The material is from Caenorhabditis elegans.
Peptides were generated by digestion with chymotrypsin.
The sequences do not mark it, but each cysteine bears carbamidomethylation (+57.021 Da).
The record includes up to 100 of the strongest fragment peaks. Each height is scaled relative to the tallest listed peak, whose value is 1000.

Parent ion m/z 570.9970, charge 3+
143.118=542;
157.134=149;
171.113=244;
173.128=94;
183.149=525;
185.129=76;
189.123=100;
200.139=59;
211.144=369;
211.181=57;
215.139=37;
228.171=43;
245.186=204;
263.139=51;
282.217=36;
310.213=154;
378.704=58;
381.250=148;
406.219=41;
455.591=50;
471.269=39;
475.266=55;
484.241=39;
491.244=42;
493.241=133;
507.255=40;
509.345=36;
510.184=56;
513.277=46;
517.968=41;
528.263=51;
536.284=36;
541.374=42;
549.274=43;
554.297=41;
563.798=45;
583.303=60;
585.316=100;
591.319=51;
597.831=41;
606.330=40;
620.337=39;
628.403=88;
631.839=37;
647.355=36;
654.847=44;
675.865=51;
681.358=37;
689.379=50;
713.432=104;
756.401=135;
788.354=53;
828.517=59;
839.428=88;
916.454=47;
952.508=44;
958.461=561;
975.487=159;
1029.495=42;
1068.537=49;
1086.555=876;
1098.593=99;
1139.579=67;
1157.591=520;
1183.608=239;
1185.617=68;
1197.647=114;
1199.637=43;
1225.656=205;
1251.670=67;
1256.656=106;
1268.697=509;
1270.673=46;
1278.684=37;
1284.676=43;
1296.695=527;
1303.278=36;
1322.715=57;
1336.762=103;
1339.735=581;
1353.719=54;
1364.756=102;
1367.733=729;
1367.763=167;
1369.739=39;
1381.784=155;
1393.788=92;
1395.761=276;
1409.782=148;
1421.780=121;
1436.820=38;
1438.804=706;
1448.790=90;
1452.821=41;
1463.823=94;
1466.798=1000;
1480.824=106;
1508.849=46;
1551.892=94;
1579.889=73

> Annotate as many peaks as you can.
b14 (1466.798); b10 (1086.555); a14 (1438.804); b9 (958.461); a2 (143.118); b12 (1296.695); a12 (1268.697); b13 (1395.761); b2 (171.113); b11 (1183.608); y2 (245.186); a13 (1367.763); internal PIV (310.213); internal PIVA (381.250); b7 (756.401); a15 (1551.892); b14-H2O (1448.790); b15 (1579.889); b11-H2O++ (583.303); a3 (200.139); b7++ (378.704); b13-H2O++ (689.379); b10-H2O (1068.537); b5 (513.277); internal GERK (471.269); b12-H2O (1278.684)

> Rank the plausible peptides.
1) GLGERKDSDKPIVAIL, probability 0.99

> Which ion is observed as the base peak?
m/z 1466.798 represents b14, namely the first 14 residues (GLGERKDSDKPIVA), charge 1+.